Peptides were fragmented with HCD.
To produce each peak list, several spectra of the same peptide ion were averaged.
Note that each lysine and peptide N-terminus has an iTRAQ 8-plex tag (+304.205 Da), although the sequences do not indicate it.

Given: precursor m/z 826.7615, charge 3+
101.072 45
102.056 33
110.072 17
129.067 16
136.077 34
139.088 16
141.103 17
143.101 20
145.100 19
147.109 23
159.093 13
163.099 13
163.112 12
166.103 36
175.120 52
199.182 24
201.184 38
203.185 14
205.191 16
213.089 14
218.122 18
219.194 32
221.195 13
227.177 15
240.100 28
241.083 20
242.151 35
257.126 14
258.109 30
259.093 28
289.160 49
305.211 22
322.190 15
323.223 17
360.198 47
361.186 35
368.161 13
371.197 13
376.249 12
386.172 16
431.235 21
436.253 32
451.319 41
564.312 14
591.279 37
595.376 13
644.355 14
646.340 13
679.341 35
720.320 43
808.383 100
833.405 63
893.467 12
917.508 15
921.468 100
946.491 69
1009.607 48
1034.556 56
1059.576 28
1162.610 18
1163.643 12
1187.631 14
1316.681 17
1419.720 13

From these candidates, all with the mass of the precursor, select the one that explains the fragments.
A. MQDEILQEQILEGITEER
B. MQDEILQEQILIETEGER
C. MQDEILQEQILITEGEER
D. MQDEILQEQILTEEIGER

Option: B; peptide: MQDEILQEQILIETEGER. Counting the matched b and y ions gives 14 for A, 17 for B, 15 for C and 15 for D.

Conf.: very high, 99%
Peaks accounted for:
101.072,imm. Q
102.056,imm. E
175.120,y1
199.182,internal-IL-CO
227.177,internal-IL
240.100,internal-QE-H2O
242.151,internal-LQ
258.109,internal-QE
305.211,whole tag
361.186,y3
368.161,internal-QEQ-H2O
371.197,internal-LQE
386.172,internal-QEQ
436.253,b1
564.312,b2
591.279,y5
679.341,b3
720.320,y6
808.383,b4
833.405,y7
893.467,a5
921.468,b5
946.491,y8
1034.556,b6
1059.576,y9
1162.610,b7
1187.631,y10
1316.681,y11
1419.720,b9